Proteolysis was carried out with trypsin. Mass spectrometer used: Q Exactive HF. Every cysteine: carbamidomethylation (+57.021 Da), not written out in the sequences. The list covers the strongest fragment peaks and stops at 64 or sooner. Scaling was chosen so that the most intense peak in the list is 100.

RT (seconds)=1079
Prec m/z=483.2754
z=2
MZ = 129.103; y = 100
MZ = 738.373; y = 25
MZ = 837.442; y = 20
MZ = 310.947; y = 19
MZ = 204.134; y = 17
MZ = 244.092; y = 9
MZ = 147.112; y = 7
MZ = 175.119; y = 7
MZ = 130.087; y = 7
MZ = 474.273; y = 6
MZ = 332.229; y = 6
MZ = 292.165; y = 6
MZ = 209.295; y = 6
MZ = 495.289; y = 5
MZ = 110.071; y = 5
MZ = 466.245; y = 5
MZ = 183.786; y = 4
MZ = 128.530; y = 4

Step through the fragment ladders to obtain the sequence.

Precursor record: m/z 483.2754 | charge 2+ | neutral mass 964.536 Da.

y ions: C-terminus first, starting mass water plus a proton (19.018):
y1 147.112: +128.094 = K
y2 204.134: +57.022 = G
y3 332.229: +128.095 = K
y4 495.289: +163.060 = Y
y6 738.373: +243.084 = a gap that may be D + Q, or E + N, or G + W (this step gives no order)
y7 837.442: +99.069 = V
Last y ion to whole peptide (MH+): 128.10 = K

Sequence with mass gaps: KV[243.084 Da]YKGK.

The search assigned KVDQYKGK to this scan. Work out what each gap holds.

The gap of 243.084 is DQ, calculated 243.086.
The peptide's calculated mass is 964.534 Da.

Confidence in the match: 0.99
Fragment assignments: y_1 147.112, y_2 204.134, y_3 332.229, y_4 495.289, y_6 738.373, y_7 837.442, y_1-H2O 129.103, y_1-NH3 130.087, p-H2O 2+ 474.273